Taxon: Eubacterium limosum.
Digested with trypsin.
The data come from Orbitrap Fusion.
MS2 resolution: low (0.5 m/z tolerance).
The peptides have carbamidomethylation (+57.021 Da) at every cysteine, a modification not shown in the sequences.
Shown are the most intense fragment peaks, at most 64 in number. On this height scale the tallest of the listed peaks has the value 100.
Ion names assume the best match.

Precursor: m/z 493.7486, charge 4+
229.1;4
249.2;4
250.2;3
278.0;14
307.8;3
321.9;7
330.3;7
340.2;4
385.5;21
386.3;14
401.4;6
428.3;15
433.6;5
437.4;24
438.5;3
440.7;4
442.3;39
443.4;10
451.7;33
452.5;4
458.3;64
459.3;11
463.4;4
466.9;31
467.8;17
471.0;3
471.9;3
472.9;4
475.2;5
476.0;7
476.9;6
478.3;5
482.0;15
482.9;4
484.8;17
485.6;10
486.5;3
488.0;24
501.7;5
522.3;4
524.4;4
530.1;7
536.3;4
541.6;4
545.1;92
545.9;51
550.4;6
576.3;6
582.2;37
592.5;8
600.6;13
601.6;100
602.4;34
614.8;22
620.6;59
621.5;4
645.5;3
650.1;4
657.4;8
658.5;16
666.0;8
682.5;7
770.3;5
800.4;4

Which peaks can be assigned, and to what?
545.1,y_9++
620.6,y_15+++
442.3,b_7++
582.2,y_14+++
437.4,y_7++
666.0,y_11++
550.4,b_9++
770.3,b_6
522.3,y_4
229.1,b_2

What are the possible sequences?
LDRPCQLSETHLEAFR
Confidence: very high
Close rivals: none close

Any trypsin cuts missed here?
Missed cleavages: none.

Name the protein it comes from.
FAD-binding oxidoreductase (B2M23_09225, A0AAC9W3A1), residues 71 to 86.